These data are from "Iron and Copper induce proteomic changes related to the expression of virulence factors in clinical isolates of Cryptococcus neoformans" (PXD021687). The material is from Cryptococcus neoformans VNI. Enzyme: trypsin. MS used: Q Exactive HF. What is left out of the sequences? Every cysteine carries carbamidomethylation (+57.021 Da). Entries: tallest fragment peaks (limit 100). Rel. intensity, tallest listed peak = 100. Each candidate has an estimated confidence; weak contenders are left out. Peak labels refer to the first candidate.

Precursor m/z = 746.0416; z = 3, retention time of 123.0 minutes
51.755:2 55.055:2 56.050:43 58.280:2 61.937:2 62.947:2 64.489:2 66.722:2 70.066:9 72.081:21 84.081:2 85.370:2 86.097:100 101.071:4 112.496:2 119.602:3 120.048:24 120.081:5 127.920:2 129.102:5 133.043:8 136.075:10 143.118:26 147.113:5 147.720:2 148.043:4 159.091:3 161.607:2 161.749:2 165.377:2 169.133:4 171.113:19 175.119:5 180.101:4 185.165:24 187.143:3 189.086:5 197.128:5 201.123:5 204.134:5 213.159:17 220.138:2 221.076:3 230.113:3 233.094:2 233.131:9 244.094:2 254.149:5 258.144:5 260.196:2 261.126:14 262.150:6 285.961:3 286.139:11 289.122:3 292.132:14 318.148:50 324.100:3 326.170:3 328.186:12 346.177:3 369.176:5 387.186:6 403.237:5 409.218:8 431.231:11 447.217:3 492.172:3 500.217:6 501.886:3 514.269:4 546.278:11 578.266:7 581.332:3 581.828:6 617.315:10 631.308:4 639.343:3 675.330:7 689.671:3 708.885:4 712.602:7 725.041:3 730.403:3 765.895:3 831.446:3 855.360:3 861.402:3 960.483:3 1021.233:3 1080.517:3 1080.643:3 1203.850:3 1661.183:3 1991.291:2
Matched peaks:
175.119,y(1) +R
262.150,y(2) +S
409.218,y(3) +F
546.278,y(4) +H
617.315,y(5) +A
730.403,y(6) +L
831.446,y(7) +T
960.483,y(8) +E
765.895,y(13)++
171.113,b(2) +GL
318.148,b(3) +M[Oxidation]
431.231,b(4) +L
578.266,b(5) +M[Oxidation]
254.149,b(3)-CH4SO
514.269,b(5)-CH4SO
143.118,a(2)
403.237,a(4)
492.172,int(M[Oxidation]QDT)
86.097,immonium L/I
101.071,immonium Q
120.081,immonium F
Peptide candidates:
1. GLM[Oxidation]LM[Oxidation]QDTQLIETLAHFSR, 0.99
Formula: C96H158N26O31S2
Precursor mass error: +0.1 ppm
Matched intensity: 41%
Bonds covered: 13 of 18
Source protein: Catalase (CNAG_05256, J9VJW0)
Location: 32-50
Organism: Cryptococcus neoformans
Neutral mass: 2235.103 Da
Order not shown by the fragments: G1-L2, D7-I11
Probably co-isolated: DGITMLWDLNEGK, 2+, precursor 746.36. Ions: y(1) 147.113, y(2) 204.134, b(3) 286.139, b(4) 387.186, y(4) 447.217, b(6) 631.308, y(6) 675.330